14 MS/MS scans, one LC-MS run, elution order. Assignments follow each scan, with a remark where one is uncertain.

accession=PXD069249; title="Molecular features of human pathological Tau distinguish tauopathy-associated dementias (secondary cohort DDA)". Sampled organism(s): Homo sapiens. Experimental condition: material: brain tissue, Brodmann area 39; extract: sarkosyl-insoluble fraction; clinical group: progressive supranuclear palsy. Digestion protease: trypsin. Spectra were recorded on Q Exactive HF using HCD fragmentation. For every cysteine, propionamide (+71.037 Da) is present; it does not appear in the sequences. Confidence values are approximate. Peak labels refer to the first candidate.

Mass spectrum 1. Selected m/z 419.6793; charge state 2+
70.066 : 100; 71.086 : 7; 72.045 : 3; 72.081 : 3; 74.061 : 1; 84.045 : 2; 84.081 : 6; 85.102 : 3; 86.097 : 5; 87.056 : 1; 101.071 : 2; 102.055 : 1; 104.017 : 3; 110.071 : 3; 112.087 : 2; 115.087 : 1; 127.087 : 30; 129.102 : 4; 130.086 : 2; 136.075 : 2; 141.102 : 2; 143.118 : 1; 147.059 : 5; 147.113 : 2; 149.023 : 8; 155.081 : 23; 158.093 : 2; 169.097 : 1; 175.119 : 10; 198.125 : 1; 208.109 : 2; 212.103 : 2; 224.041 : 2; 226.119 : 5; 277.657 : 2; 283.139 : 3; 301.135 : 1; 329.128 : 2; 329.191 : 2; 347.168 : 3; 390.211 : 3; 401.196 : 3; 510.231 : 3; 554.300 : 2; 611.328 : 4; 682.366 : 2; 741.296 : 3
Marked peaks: 70.066 [immonium P]; 127.087 [a2]; 155.081 [b2]; 175.119 [y1]; 741.296 [y6]; 510.231 [y4]; 347.168 [y3]; 329.128 [b3]; 136.075 [immonium Y]; 112.087 [immonium R-17]; 158.093 [y1-17]; 301.135 [a3]
Top candidate: PGCYGDR 90%

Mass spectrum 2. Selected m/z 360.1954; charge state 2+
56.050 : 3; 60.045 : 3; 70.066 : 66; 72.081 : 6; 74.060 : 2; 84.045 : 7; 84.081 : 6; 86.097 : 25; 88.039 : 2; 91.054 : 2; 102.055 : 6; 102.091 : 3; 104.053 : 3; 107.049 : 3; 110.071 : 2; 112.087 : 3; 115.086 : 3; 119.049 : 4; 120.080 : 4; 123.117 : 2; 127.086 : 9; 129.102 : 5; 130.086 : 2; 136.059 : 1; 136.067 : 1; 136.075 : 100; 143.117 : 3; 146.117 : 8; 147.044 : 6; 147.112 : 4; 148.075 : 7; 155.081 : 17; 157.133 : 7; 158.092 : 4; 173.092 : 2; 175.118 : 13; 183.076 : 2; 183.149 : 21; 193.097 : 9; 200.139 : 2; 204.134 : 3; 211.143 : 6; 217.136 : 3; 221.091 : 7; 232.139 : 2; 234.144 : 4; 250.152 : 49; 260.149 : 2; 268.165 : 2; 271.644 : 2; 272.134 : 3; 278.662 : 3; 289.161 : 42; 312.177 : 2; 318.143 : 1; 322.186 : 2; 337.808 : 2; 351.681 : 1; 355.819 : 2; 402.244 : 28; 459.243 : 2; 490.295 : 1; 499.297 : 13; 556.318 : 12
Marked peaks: 136.075 [immonium Y]; 70.066 [immonium P]; 250.152 [y5^2]; 289.161 [y3]; 402.244 [y4]; 86.097 [immonium L/I]; 183.149 [int(PL-28)]; 155.081 [int(GP)]; 175.118 [y1]; 499.297 [y5]; 556.318 [y6]; 193.097 [a2]; 127.086 [int(GP-28)]; 221.091 [b2]; 211.143 [int(PL)]; 158.092 [y1-17]; 112.087 [immonium R-17]; 272.134 [y3-17]; 278.662 [y6^2]; 232.139 [y2]; 268.165 [int(GPL)]; 318.143 [b3]; 351.681 [prec-17^2]
Top candidate: YGPLGGR 99%

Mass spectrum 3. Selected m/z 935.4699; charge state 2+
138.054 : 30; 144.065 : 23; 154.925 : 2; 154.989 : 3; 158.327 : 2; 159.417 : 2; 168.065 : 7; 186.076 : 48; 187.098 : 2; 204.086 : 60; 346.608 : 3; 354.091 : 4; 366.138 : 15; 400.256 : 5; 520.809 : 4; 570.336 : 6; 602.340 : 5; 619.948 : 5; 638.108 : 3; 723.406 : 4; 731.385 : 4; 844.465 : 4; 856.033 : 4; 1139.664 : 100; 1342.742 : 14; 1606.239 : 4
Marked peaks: 602.340 [y5]; 731.385 [y6]
Top candidate: MVLEFYVQQEWAAVR picked at isotope +1 55%; or another sequence or form 45%

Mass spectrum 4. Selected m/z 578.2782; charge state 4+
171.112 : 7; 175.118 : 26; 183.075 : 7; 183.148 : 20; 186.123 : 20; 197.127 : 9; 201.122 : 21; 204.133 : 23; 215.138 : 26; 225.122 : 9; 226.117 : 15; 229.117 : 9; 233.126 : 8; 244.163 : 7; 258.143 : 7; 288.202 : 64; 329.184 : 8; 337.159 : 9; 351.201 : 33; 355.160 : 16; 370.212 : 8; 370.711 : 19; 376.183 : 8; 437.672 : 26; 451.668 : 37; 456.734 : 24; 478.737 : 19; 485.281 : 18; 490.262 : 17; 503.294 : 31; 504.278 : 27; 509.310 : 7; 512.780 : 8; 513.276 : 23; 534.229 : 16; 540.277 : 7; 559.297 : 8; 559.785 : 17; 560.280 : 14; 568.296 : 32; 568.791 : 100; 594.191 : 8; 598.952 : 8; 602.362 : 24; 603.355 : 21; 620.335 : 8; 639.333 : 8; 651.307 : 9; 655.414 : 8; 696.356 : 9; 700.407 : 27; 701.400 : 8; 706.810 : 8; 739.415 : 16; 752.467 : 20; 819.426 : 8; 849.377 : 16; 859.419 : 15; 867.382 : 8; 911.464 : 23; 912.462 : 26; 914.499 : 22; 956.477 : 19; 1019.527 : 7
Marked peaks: 700.407 [y6]; 603.355 [y5]; 490.262 [y4]; 534.229 [y9^2]; 337.159 [b3]; 183.075 [b2-17]; 258.143 [y2-17]
Top candidate: AQHVFQHAVPQEGKPITNQK and an iron(III) ion in place of three protons (+52.911 Da), position not fixed by the fragments 40%; or another sequence or form 60%

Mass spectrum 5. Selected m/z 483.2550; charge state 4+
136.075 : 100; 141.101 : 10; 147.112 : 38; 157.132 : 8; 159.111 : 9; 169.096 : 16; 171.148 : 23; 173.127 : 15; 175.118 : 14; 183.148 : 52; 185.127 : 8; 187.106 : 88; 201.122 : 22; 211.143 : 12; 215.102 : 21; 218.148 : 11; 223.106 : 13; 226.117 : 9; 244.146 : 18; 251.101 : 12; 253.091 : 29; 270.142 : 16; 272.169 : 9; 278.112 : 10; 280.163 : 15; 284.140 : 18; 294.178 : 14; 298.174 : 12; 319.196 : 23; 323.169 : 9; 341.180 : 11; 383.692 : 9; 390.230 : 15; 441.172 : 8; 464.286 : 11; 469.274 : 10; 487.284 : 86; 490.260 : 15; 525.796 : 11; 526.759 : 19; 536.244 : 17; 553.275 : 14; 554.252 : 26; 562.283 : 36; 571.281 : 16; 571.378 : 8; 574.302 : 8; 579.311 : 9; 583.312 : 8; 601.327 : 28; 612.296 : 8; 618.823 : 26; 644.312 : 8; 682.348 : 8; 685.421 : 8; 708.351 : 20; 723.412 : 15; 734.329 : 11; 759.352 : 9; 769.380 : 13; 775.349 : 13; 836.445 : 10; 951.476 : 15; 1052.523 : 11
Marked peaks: 136.075 [immonium Y]; 187.106 [y4-17^2]; 487.284 [y5]; 183.148 [int(PI-28)]; 147.112 [y1]; 253.091 [b2]; 601.327 [y6]; 554.252 [b5]; 319.196 [y3]; 201.122 [y2-17]; 244.146 [y5^2]; 536.244 [b5-18]; 169.096 [int(PA)]; 270.142 [int(PAT)]; 490.260 [b9^2]; 280.163 [int(PIS-18)]; 390.230 [y4]; 223.106 [int(SY-28)]; 211.143 [int(PI)]; 298.174 [int(PIS)]; 251.101 [int(SY)]; 341.180 [int(PATA)]; 218.148 [y2]; 469.274 [y5-18]; 141.101 [int(PA-28)]; 278.112 [int(YN)]; 583.312 [b11^2]; 441.172 [b4]; 574.302 [b11-18^2]; 682.348 [b6]
Top candidate: HDTSLKPISVSYNPATAK picked at isotope +1 65%; or HDTSLKPISVSYN[Deamidated]PATAK 10%; or another sequence or form 25%
The 1 Da shift has two readings: isotope or deamidation.

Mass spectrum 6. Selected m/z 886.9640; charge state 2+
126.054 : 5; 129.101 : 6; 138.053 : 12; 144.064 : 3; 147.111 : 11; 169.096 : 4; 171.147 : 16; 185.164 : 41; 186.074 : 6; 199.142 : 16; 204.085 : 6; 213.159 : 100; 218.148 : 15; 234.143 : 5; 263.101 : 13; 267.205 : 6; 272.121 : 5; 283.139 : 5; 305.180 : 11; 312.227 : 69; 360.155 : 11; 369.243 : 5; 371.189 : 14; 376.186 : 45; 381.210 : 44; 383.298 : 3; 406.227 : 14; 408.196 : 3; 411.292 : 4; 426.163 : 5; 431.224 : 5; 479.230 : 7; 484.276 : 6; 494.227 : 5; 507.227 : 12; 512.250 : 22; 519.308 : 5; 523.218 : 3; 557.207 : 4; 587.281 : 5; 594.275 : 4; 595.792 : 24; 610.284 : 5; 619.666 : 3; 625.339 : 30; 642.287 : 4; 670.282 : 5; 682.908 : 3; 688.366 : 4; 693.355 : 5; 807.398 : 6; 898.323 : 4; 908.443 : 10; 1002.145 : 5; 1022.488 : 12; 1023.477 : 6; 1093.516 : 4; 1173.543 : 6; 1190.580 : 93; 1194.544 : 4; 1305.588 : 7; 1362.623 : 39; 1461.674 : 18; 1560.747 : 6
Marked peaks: 213.159 [b2]; 1190.580 [y11]; 312.227 [b3]; 185.164 [a2]; 1362.623 [y13]; 595.792 [y11^2]; 1461.674 [y14]; 171.147 [int(VV-28)]; 199.142 [int(VV)]; 406.227 [y4]; 371.189 [int(VVGN[Deamidated])]; 1022.488 [y9]; 147.111 [y1]; 305.180 [y3]; 908.443 [y8]; 1305.588 [y12]; 1560.747 [y15]; 129.101 [y1-18]; 807.398 [y7]; 1173.543 [y11-17]; 519.308 [y5]; 693.355 [y6]; 234.143 [y2]; 587.281 [y11-17^2]; 272.121 [int(VGN[Deamidated])]; 283.139 [int(PAN)]; 1093.516 [y10]; 169.096 [int(PA)]; 411.292 [b4]; 383.298 [a4]
Top candidate: VIVVGN[Deamidated]PANTNCLTASK 99%

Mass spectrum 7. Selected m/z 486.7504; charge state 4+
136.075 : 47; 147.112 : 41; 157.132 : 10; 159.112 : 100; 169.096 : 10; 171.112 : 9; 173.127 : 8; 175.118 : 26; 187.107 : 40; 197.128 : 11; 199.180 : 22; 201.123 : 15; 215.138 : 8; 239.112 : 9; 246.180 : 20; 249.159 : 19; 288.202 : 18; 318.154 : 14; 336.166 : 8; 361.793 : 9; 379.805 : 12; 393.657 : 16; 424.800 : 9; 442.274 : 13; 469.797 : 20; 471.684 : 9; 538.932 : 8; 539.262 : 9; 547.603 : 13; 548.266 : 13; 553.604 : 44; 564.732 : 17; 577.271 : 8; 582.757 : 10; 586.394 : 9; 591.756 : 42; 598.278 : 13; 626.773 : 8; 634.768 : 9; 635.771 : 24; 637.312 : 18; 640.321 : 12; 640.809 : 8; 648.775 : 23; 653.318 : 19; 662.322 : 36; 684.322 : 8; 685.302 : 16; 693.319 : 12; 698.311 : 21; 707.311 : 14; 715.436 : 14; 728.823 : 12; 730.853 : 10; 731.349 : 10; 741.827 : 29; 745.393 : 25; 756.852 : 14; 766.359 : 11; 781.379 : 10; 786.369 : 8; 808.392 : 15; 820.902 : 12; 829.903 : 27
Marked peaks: 159.112 [a2]; 553.604 [y16^3]; 147.112 [y1]; 187.107 [b2]; 662.322 [y13^2]; 829.903 [y16^2]; 246.180 [y2]; 653.318 [y13-18^2]; 318.154 [int(PTH-18)]; 820.902 [y16-18^2]; 731.349 [y14^2 M+1]; 730.853 [y14^2]; 781.379 [y15^2]; 169.096 [b2-18]; 173.127 [y3^2]; 215.138 [y4-17^2]; 336.166 [int(PTH)]
Top candidate: VSVPTHPEAVGDASLTVVK with a potassium ion in place of a proton (+37.956 Da); the site is not settled 90%

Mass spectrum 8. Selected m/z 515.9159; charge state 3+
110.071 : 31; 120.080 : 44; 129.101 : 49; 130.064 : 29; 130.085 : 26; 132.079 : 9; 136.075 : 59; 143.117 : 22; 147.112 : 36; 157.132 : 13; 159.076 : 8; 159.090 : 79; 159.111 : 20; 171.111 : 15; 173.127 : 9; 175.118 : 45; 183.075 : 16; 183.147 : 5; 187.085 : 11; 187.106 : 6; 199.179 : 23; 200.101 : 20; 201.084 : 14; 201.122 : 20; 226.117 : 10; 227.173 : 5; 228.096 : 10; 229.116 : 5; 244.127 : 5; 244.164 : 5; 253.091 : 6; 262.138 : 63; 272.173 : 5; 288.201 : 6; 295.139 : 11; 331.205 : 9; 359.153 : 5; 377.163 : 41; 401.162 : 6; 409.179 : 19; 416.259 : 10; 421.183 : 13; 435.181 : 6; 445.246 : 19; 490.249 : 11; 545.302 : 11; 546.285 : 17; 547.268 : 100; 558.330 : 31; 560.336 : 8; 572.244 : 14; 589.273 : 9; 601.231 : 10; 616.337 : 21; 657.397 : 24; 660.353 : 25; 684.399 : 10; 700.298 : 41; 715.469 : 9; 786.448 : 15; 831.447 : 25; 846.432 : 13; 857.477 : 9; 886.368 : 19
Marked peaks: 547.268 [y5]; 159.090 [immonium W]; 262.138 [y2]; 136.075 [immonium Y]; 129.101 [a2]; 700.298 [b6]; 377.163 [y3]; 147.112 [y1]; 110.071 [immonium H]; 130.085 [y1-17]; 660.353 [y6]; 143.117 [int(IG-28)]; 201.122 [int(LN[Deamidated]-28)]; 886.368 [b7]; 409.179 [b4]; 171.111 [int(IG)]; 572.244 [b5]; 846.432 [y7]; 490.249 [y4]; 253.091 [int(HD)]; 435.181 [b7-17^2]; 401.162 [int(GLN[Deamidated]D)]; 244.127 [y2-18]; 229.116 [int(LN[Deamidated])]; 359.153 [y3-18]
Top candidate: VGHDYQWIGLN[Deamidated]DK 99%

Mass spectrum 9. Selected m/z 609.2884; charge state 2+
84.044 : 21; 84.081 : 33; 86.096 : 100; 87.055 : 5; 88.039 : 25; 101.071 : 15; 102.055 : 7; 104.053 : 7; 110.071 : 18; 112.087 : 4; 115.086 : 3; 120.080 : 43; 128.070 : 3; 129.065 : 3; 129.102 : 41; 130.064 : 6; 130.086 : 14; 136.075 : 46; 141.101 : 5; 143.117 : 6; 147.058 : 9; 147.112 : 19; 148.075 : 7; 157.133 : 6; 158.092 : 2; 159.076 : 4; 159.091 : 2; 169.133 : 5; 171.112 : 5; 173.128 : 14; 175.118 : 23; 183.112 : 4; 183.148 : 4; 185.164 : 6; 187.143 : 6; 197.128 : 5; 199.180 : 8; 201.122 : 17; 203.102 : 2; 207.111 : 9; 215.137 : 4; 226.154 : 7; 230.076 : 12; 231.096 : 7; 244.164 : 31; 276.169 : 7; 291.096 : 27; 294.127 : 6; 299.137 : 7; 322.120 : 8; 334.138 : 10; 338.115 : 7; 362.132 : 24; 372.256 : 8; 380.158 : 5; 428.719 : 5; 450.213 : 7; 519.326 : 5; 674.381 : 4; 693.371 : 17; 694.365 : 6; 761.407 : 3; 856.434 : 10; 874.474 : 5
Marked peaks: 136.075 [immonium Y]; 120.080 [immonium F]; 129.102 [y1-18]; 84.081 [immonium K-17]; 244.164 [y2]; 291.096 [b2]; 88.039 [immonium D]; 362.132 [b3]; 147.112 [y1]; 693.371 [y5]; 130.086 [y1-17]; 856.434 [y6]; 334.138 [a3]; 372.256 [y3]; 226.154 [y2-18]; 148.075 [a1]; 450.213 [int(CFK)]; 519.326 [y4]; 428.719 [y6^2]
Top candidate: [Formyl]-FDAYCFKPK 85%; or another sequence or form 15%

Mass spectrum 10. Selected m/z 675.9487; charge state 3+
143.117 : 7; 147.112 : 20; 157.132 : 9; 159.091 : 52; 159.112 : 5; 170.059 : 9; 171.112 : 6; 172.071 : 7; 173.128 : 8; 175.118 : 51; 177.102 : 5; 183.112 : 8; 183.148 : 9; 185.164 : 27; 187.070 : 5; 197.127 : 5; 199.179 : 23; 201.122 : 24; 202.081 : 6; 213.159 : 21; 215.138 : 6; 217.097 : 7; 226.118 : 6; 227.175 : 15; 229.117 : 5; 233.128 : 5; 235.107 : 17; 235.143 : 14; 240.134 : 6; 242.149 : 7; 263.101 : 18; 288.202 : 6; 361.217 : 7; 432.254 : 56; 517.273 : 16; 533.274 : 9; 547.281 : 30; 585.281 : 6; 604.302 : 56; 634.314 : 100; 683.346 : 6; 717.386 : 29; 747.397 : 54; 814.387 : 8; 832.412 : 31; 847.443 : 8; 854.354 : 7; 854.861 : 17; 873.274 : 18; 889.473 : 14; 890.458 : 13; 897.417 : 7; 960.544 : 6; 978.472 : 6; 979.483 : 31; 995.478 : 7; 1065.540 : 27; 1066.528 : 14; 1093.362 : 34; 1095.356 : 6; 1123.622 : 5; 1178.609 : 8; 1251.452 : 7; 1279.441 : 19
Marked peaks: 634.314 [y6]; 432.254 [y4]; 747.397 [y7]; 159.091 [immonium W]; 175.118 [y1]; 1093.362 [b9]; 547.281 [y5]; 201.122 [int(LS)]; 1279.441 [b10]; 873.274 [b7]; 173.128 [int(LS-28)]; 183.112 [int(LS-18)]; 854.354 [y14^2]; 1251.452 [a10]; 361.217 [y3]; 172.071 [b2]; 187.070 [int(DA)]
Top candidate: NGFDQCDYGWLSDASVR with a sodium ion in place of a proton (+21.982 Da) (unlocalised) 90%

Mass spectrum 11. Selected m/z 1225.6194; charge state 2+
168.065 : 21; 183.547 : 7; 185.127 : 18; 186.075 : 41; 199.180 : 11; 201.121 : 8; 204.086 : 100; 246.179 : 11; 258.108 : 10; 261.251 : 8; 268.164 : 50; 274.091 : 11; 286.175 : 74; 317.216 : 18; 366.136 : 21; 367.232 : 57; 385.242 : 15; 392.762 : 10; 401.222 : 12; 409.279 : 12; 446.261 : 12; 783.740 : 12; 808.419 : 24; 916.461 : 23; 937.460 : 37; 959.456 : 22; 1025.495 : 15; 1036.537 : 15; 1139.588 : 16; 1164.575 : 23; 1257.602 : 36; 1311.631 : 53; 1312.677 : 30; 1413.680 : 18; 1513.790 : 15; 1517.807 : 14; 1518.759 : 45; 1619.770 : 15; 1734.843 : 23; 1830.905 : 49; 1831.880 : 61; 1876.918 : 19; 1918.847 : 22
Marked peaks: 286.175 [b3]; 367.232 [b4-18]; 1311.631 [y11]; 268.164 [b3-18]; 1830.905 [y16]; 937.460 [y8]; 808.419 [y7]; 1164.575 [y10]; 959.456 [y17^2]; 317.216 [y3]; 185.127 [b2]; 1025.495 [b10]; 1036.537 [y9]; 385.242 [b4]; 446.261 [y4]; 246.179 [y2]
Top candidate: AITVFSPDGHLFQVEYAQEAVK picked at isotope +1 35%; or AITVFSPDGHLFQ[Deamidated]VEYAQEAVK 10%; or another sequence or form 55%
The 1 Da shift has two readings: isotope or deamidation.

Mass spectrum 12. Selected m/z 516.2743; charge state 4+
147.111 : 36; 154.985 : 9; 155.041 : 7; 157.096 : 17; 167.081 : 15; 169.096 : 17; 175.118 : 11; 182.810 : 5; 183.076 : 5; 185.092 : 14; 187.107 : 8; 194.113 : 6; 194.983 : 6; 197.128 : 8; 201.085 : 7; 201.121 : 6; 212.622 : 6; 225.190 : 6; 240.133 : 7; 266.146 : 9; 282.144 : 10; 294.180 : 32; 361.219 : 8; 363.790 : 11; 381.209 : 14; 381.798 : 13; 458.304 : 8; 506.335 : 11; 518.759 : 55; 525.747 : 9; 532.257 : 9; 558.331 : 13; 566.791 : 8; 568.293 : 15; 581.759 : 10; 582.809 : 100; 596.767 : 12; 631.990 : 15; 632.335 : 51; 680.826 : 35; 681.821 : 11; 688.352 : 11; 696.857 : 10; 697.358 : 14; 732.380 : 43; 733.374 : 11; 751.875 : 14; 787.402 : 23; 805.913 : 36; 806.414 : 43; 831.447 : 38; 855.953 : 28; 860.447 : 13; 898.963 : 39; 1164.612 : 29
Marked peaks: none made
Top candidate: unassigned

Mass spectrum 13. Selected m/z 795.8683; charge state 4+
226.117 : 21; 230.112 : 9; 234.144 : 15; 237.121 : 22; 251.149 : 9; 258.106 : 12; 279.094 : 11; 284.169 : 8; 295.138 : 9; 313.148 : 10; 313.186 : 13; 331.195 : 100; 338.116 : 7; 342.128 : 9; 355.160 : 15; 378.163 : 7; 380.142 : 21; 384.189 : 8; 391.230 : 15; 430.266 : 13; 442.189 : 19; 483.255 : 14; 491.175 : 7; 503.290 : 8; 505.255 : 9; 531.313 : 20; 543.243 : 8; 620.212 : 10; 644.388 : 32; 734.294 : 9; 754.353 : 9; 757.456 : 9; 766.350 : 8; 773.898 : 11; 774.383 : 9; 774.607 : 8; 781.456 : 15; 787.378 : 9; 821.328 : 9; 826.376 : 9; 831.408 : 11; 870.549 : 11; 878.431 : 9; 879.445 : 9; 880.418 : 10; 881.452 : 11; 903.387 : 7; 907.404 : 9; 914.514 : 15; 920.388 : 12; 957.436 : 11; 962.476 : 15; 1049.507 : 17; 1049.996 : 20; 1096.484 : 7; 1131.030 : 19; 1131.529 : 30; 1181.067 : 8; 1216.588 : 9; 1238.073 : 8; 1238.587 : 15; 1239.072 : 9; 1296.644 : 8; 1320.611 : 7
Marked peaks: 331.195 [y3]; 644.388 [y6]; 1131.529 [y19^2 M+1]; 226.117 [int(PQ)]; 380.142 [int(TYD)]; 531.313 [y5]; 1131.030 [y19^2]; 442.189 [b4]; 1049.507 [y18^2]; 962.476 [y17^2]; 781.456 [y7]; 355.160 [int(PQE)]; 234.144 [y2]; 391.230 [y7^2]; 430.266 [y4]; 313.186 [y3-18]; 258.106 [int(QE)]; 920.388 [b8]; 773.898 [y14^2]; 279.094 [int(YD)]; 831.408 [y15^2]; 313.148 [b3]; 754.353 [y19^3]; 734.294 [int(PQETYD)]; 821.328 [b7]; 251.149 [int(HL)]; 295.138 [b3-18]; 230.112 [int(QE-28)]; 787.378 [y20^3]; 1296.644 [y12]; 543.243 [b5]; 1238.073 [y21^2]; 338.116 [int(YC)]; 378.163 [int(YDV)]
Top candidate: SPQETYDVYCYVDHLD[Dehydrated]GDVFHLTVPSK 40%; or SPQETYDVYCYVDHLDGD[Dehydrated]VFHLTVPSK 40%; or another sequence or form 20%
The doubt is over which residue is modified.

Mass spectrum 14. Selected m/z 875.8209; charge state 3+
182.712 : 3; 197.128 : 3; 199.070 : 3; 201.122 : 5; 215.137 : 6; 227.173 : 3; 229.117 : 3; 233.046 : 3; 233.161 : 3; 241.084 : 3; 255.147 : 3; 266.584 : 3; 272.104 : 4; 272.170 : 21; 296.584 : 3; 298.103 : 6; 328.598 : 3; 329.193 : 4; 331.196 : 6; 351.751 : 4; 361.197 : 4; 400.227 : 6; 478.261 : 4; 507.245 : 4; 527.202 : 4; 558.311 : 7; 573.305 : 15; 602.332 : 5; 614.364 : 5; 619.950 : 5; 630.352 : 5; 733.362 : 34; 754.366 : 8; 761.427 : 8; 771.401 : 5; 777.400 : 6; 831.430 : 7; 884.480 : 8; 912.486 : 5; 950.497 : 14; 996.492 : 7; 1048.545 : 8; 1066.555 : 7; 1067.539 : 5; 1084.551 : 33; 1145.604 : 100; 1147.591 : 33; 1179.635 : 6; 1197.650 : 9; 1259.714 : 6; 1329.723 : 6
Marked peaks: 1145.604 [y9]; 1084.551 [b12]; 272.170 [y2]; 573.305 [y9^2]; 1197.650 [b13]; 761.427 [y6]; 884.480 [b10]; 754.366 [b9-17]; 1048.545 [y8]; 1066.555 [b12-18]; 1329.723 [y11]; 400.227 [y3]; 1179.635 [b13-18]; 215.137 [int(TL)]; 614.364 [y5]; 1067.539 [b12-17]; 771.401 [b9]; 272.104 [int(PC)]; 197.128 [int(TL-18)]; 255.147 [y2-17]
Top candidate: LGSGSVQAALAELVALPCLFTLQPR 90%